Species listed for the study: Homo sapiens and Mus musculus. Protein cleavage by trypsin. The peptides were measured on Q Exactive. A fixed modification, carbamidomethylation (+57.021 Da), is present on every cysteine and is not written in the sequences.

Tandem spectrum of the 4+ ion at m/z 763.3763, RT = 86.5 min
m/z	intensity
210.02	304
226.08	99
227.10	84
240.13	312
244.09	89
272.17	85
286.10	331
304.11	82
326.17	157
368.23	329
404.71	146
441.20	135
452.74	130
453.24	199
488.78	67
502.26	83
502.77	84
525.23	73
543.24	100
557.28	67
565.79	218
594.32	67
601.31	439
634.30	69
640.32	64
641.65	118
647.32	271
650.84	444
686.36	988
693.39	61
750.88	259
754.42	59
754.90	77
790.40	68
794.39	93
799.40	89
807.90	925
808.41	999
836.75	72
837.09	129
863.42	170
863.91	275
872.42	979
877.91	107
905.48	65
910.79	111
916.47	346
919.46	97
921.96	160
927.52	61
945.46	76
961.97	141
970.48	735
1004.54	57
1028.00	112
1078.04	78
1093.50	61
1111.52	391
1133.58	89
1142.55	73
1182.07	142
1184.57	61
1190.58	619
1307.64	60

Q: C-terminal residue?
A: That is arginine (R).

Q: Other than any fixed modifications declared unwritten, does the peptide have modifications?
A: No, nothing to report.

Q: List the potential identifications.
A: {"SSEPAAKPEVDPVENEAVAPEFTNRNPR": 0.99}

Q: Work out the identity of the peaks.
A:
mz,ion
808.41,y(14)++ 13C
686.36,y(12)++
872.42,y(15)++
807.90,y(14)++
970.48,y(17)++
1190.58,y(21)++
650.84,y(11)++
601.31,y(10)++
1111.52,b(11)
916.47,y(25)+++
286.10,b(3)-H2O
368.23,int. PAAK
240.13,int. PAA
863.91,y(15)-NH3++
647.32,y(17)+++
750.88,y(13)++
565.79,y(9)++
863.42,y(15)-H2O++
921.96,y(16)++
326.17,int. PEV
1182.07,y(21)-NH3++
961.97,y(17)-NH3++
441.20,int. PEVD
452.74,y(7)++
837.09,y(22)+++ 13C
1028.00,y(18)++
543.24,b(6)
226.08,int. EN-H2O
244.09,int. EN
272.17,y(2)
227.10,int. EP
304.11,b(3)
525.23,b(6)-H2O
836.75,y(22)+++
594.32,int. PAAKPE
557.28,y(9)-NH3++
1184.57,y(10)-NH3
1307.64,b(13)

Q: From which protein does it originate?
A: Large ribosomal subunit protein uL18m (MRPL18, Q9H0U6, Homo sapiens), residues 27 to 54.

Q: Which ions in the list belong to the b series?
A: b3, b6, b11 and b13.

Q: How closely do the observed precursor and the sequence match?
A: Calc. m/z 763.3758, error +0.7 ppm.

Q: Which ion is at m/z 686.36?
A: It is y(12)++ at m/z 686.36: the last 12 residues (AVAPEFTNRNPR), charge 2+.